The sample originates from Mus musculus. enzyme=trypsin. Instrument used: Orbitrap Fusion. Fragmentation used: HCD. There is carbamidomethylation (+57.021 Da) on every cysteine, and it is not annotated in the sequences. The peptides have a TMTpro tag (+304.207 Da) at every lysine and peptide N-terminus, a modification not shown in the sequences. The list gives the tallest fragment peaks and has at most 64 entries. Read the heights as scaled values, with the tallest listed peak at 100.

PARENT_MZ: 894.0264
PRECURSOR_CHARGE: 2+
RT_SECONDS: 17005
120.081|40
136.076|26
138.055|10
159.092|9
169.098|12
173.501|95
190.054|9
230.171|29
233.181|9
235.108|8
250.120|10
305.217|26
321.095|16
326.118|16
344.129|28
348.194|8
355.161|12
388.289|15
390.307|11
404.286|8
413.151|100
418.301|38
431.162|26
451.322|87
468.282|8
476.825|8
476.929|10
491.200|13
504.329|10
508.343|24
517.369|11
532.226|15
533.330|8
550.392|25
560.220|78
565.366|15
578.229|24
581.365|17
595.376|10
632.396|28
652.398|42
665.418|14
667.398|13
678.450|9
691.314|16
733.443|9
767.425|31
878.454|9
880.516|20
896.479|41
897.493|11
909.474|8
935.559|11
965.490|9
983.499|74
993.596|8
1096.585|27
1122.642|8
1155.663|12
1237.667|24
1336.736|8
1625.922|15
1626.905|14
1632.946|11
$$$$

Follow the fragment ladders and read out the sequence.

Neutral mass 1786.038 Da (precursor m/z 894.0264, 2+).

y ladder as read from the C-terminus, with water plus a proton (19.018) as the base:
y1 451.322: +432.304 = K(+304.21)
y2 550.392: +99.070 = V
y3 665.418: +115.026 = D
y(n) 1155.663: +490.245 = residues left unassigned
What remains between the final y ion and the whole peptide (MH+)? 631.38 = residues left unassigned

Reading the b ions from the N-terminus, with a proton (1.007) as the start:
b1 418.301: +417.294 = L/I with the terminal +304.21
b2 517.369: +99.068 = V
b3 632.396: +115.027 = D
b4 733.443: +101.047 = T
b5 880.516: +147.073 = F
b6 993.596: +113.080 = L/I
b7 1122.642: +129.046 = E
b8 1237.667: +115.025 = D
b9 1336.736: +99.069 = V
Spacing between the final b ion and MH+ minus water: 432.30 = K(+304.21)

The matched peptide is LVDTFLEDVK, calculated mass 1786.037 Da. The masses do not tell L from I, so that choice is not read from the ladders.

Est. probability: 0.99
Fragment matches:
m/z 120.081: immonium F
m/z 305.217: intact tag
m/z 390.307: a1
m/z 418.301: b1
m/z 451.322: y1
m/z 517.369: b2
m/z 550.392: y2
m/z 632.396: b3
m/z 665.418: y3
m/z 733.443: b4
m/z 880.516: b5
m/z 993.596: b6
m/z 1122.642: b7
m/z 1155.663: y7
m/z 1237.667: b8
m/z 1336.736: b9